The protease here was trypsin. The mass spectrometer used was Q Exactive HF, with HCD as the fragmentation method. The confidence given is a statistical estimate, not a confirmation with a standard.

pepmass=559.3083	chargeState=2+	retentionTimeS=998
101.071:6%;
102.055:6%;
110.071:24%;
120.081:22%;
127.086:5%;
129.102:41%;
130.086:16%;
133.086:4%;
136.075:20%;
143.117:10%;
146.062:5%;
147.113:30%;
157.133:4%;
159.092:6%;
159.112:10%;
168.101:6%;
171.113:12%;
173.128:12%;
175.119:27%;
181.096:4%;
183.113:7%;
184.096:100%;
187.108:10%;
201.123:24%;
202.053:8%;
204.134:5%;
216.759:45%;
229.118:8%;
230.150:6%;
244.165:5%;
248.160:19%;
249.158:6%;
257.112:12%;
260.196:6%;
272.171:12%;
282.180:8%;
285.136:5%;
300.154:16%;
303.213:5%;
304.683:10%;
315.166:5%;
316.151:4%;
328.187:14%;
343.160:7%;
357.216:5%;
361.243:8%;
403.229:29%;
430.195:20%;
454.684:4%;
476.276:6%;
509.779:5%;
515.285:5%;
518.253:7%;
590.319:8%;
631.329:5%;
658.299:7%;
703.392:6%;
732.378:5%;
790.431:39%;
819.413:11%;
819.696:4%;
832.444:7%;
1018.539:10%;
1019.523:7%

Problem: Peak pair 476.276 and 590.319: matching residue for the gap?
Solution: Peak-to-peak difference 114.043; matches asparagine (N), residue mass 114.043.

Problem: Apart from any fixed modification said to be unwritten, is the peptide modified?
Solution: Yes, record succinylation on K2.

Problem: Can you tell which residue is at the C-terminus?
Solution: Lysine, written K.

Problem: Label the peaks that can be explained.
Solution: 129.102 y1-H2O, 130.086 y1-NH3, 147.113 y1, 230.150 y2-H2O, 248.160 y2, 315.166 int. SLN, 328.187 b2, 343.160 int. LND, 361.243 y3, 430.195 int. SLND, 476.276 y4, 509.779 y8++, 590.319 y5, 703.392 y6, 790.431 y7, 1018.539 y8

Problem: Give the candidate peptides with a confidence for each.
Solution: VK[+100.0160]SLNDITK
Confidence in the match: 99%

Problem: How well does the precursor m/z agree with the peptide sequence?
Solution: The error is -0.5 ppm, given a calculated m/z of 559.3086.

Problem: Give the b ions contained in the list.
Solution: b2.